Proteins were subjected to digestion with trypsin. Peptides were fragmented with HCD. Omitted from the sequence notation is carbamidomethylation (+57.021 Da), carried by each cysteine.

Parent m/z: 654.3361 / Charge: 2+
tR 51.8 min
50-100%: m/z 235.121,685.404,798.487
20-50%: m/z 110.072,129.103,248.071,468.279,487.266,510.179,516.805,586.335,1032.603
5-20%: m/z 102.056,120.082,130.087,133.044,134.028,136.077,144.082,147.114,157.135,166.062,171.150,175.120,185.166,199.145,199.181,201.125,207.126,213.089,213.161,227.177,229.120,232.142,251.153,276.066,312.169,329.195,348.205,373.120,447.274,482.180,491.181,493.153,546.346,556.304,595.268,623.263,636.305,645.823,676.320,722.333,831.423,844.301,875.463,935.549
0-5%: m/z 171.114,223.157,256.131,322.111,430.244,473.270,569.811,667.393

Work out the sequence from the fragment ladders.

The uncharged mass of the precursor at m/z 654.3361 (2+) is 1306.658 Da.

y series, C-terminal end first, starting from the mass of water plus a proton (19.018):
y1 175.120: +156.102 = R
y2 232.142: +57.022 = G
y3 329.195: +97.053 = P
y4 430.244: +101.049 = T
y5 487.266: +57.022 = G
y6 586.335: +99.069 = V
y7 685.404: +99.069 = V
y8 798.487: +113.083 = L/I
y9 935.549: +137.062 = H
y10 1032.603: +97.054 = P
End of the y ladder to MH+: 275.06 = a gap that may be C(+57.02) + D (this step gives no order)

b series (read from the N-terminus; start 1.007, a proton):
b2 276.066: +275.059 = a gap that may be C(+57.02) + D (this step gives no order)
b3 373.120: +97.054 = P
b4 510.179: +137.059 = H
b5 623.263: +113.084 = L/I
b6 722.333: +99.070 = V

Combined: <275.059>PHLVVGTPGR. These steps give only the mass of each gap. Leu and Ile weigh the same, so both are written L.

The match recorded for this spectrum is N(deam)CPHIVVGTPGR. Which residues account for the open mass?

N(deam)C(cam) accounts for the 275.059 gap (calc. 275.058).
Its calculated mass is 1306.645 Da, and the precursor gives 1306.658.

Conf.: 99%
Ion assignments: 685.404: y7; 235.121: int(PH); 798.487: y8; 516.805: y10 2+; 586.335: y6; 487.266: y5; 110.072: imm H; 510.179: b4; 468.279: y9 2+; 248.071: a2; 1032.603: y10; 185.166: int(IV-CO); 175.120: y1; 348.205: int(PHI); 329.195: y3; 935.549: y9; 312.169: y3-NH3; 207.126: int(PH-CO); 623.263: b5; 171.150: int(VV-CO); 213.161: int(IV); 276.066: b2; 595.268: a5; 645.823: prec-NH3 2+; 251.153: int(HI); 133.044: imm C(cam); 722.333: b6; 199.145: int(VV); 373.120: b3; 493.153: b4-NH3; 447.274: int(PHIV); 232.142: y2; 546.346: int(PHIVV); 256.131: int(GTP); 430.244: y4; 223.157: int(HI-CO); 667.393: y7-H2O